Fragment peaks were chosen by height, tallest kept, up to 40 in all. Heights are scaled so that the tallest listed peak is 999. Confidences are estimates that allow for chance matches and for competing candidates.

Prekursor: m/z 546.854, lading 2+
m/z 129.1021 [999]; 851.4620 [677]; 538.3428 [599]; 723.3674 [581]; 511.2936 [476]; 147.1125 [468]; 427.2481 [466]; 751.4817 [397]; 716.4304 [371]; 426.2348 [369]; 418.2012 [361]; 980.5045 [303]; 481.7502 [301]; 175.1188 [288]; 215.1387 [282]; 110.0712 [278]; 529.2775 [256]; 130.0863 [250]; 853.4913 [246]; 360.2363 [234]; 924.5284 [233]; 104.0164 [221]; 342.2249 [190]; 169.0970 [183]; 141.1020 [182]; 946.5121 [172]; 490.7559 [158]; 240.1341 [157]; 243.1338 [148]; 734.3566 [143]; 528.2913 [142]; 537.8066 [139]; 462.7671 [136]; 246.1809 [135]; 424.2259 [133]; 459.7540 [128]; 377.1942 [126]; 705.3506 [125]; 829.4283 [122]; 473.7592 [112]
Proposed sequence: KGRPLPLGVR
Confidence in the match: 0.60
Could also be: none
Precursor neutral mass: 1091.693 Da
Fragment annotation: 175.1188 -> y1 +R, 751.4817 -> y7, 342.2249 -> b3 +KGR, 169.0970 -> b2-NH3, 538.3428 -> p-NH3++

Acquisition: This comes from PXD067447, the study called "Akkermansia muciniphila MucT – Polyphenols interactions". The biological source of the sample is Akkermansia muciniphila ATCC BAA-835. Conditions of this sample: strain: MucT (ATCC BAA-835); material: cells; medium: basal medium; treatment: vehicle control; time: 21 h. Digest: trypsin. Acquired on Orbitrap Exploris 480 with HCD.